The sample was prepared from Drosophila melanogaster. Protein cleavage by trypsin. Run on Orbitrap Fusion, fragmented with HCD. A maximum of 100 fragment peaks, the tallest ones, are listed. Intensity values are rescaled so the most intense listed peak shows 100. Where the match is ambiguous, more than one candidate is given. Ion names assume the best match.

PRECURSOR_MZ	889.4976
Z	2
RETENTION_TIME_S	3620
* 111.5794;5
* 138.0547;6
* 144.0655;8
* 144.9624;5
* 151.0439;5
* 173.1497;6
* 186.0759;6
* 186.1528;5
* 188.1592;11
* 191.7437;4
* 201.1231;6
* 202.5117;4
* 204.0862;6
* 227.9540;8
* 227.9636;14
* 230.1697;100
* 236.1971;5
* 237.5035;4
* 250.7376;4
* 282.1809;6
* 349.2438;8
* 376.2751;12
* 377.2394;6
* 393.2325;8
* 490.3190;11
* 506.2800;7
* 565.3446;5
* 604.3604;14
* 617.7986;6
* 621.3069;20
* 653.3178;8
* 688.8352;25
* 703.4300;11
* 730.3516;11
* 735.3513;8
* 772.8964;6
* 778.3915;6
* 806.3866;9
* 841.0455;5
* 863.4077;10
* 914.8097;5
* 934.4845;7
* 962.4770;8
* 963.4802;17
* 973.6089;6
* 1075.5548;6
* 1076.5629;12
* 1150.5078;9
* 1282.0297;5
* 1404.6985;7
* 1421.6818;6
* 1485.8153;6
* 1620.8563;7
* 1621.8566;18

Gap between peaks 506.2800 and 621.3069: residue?
Observed difference: 115.0269. Matching residue: aspartate (D). Residue mass: 115.0269.

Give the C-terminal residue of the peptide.
K = lysine.

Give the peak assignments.
376.2751 y1 | 490.3190 y2 | 604.3604 y3 | 703.4300 y4 | 377.2394 b1 | 506.2800 b2 | 621.3069 b3 | 735.3513 b4 | 806.3866 b5 | 863.4077 b6 | 962.4770 b7 | 1075.5548 b8 | 349.2438 a1 | 778.3915 a5 | 934.4845 a7 | 230.1697 tag ion

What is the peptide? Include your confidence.
(tmt)-FEDNAGVIVNNK(tmt)
Reliability: 99%
Competing matches: none

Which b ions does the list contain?
b1, b2, b3, b4, b5, b6, b7 and b8.

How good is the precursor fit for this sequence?
The m/z should be 889.4961 in theory, so the error is +1.7 ppm.

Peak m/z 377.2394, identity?
m/z 377.2394: b1, the first residue (F), charge 1+.

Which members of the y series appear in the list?
y1, y2, y3 and y4.